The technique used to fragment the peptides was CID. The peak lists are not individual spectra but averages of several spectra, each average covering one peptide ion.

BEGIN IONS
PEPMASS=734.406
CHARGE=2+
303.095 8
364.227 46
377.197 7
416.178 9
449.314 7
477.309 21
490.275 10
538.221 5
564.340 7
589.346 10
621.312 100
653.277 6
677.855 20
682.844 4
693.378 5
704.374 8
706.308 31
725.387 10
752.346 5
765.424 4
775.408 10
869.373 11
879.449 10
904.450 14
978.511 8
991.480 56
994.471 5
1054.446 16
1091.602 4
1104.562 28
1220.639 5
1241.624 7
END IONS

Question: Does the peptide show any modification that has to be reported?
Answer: No reportable modification.

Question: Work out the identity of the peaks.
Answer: {"y3": 377.197, "y4": 490.275, "y5": 589.346, "y6": 704.374, "y7": 775.408, "y8": 904.450, "y9": 991.480, "y10": 1104.562, "y11": 1241.624, "y11 2+": 621.312, "y12 2+": 677.855, "b3": 364.227, "b4": 477.309, "b5": 564.340, "b6": 693.378, "b8": 879.449, "b9": 978.511, "b10": 1091.602, "b11": 1220.639, "a4": 449.314, "precursor-H2O 2+": 725.387}

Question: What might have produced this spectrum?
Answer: ILHISEADVLETK
Reliability: confident, 99%

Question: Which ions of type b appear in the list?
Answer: b3, b4, b5, b6, b8, b9, b10 and b11.

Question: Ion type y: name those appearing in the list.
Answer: y3, y4, y5, y6, y7, y8, y9, y10, y11 and y12.

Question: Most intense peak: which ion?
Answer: m/z 621.312 is due to y11 2+, that is, the last 11 residues (HISEADVLETK), charge 2+.